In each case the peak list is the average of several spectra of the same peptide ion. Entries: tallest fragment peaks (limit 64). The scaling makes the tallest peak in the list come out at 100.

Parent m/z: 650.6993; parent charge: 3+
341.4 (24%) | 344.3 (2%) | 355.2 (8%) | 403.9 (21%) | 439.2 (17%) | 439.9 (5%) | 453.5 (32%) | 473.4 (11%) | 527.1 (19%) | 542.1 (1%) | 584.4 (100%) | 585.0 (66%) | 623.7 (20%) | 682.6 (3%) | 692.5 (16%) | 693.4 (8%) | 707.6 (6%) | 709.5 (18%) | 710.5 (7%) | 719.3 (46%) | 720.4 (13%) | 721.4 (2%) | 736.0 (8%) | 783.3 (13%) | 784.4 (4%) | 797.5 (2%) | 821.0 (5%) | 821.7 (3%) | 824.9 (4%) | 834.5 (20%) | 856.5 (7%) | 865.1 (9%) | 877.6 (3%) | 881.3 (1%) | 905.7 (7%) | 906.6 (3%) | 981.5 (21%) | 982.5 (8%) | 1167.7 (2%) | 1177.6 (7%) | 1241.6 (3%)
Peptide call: [+229.1629]-RIPIPVFDM[+15.9949]YGIGAR
ID confidence: confident, 99%
PTMs: a TMT 6/10/11-plex tag on the N-terminus and oxidation on M9
Formula: C87[13C]4H145N22[15N]O22S
Residues the ladder does not order: R1-I4, M9-Y10, G11-R15
Peak assignments: b4++ = 355.2; b5++ = 403.9; b6++ = 453.5; y5+ = 473.4; b7++ = 527.1; b8++ = 584.4; b4-NH3+ = 692.5; b4-NH3+ isotope = 693.4; b4+ = 709.5; b4+ isotope = 710.5; y7+ = 783.3; y7+ isotope = 784.4; a6+ = 877.6; b6+ = 905.7; b6+ isotope = 906.6; b8+ = 1167.7; y11+ = 1241.6

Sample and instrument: The biological material was derived from Zea mays. Fragmented by CID. Fragments were measured at unit resolution, so match them within 0.5 m/z.